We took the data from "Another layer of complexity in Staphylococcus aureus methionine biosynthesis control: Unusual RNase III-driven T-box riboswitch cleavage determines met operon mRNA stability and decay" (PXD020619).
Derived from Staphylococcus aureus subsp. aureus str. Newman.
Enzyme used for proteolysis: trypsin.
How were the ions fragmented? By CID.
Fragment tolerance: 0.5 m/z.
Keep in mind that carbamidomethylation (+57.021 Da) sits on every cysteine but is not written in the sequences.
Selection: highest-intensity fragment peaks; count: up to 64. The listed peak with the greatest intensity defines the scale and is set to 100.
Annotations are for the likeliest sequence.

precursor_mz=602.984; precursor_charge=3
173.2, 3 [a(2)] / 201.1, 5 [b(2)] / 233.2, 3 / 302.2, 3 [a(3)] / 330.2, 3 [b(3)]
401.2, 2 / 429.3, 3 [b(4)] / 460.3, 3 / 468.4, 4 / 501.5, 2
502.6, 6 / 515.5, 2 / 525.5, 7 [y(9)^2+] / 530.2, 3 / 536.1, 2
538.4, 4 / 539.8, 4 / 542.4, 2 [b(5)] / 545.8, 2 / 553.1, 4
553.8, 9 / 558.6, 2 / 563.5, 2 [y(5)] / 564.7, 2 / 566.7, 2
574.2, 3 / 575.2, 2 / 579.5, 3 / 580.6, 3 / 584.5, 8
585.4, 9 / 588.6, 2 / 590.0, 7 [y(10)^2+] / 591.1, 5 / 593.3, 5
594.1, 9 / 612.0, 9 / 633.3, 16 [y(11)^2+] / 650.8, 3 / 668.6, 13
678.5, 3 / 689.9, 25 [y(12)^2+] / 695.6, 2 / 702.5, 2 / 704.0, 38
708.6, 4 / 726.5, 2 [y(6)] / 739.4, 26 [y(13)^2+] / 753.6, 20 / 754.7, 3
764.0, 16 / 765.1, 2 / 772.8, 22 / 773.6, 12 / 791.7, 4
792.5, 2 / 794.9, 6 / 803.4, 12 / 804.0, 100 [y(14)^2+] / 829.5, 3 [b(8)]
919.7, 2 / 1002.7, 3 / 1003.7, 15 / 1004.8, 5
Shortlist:
1. SIEVISEAHDYPITPK(+8) | 99%
Modified residues: a heavy SILAC label on K16
Formula: C75[13C]6H127N17[15N]2O27
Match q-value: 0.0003
Measured neutral mass: 1805.930 Da
Stretches of unproven order: S1-I2, H9-D10, P12-K16